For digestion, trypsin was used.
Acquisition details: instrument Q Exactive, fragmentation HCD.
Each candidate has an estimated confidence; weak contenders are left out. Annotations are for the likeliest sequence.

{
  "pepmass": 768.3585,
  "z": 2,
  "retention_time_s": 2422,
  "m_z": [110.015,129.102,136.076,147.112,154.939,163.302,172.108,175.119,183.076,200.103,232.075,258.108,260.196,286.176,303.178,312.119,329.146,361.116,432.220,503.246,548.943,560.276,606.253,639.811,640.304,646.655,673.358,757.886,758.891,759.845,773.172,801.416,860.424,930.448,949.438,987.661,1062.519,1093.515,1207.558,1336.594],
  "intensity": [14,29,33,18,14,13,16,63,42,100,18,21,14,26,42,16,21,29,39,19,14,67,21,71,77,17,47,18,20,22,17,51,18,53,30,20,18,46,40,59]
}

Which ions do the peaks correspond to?
175.119 -> y1 +R | 303.178 -> y2 +Q | 432.220 -> y3 +E | 560.276 -> y4 +Q | 673.358 -> y5 +L | 801.416 -> y6 +Q | 930.448 -> y7 +E | 1093.515 -> y8 +Y | 1207.558 -> y9 +N | 1336.594 -> y10 +E | 200.103 -> b2 +AQ | 329.146 -> b3 +E | 606.253 -> b5 +NY | 183.076 -> b2-NH3 | 312.119 -> b3-NH3 | 172.108 -> a2 | 759.845 -> prec-NH3^2 | 258.108 -> int QE | 136.076 -> imm Y

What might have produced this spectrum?
AQENYEQLQEQR
Reliability: firm

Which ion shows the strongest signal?
It is b2 at m/z 200.103: the first 2 residues (AQ), charge 1+.

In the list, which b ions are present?
b2, b3 and b5.

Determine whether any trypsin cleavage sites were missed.
Missed sites: 0.

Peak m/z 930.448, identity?
The peak at m/z 930.448 is assigned to y7, which represents the last 7 residues (EQLQEQR), charge 1+.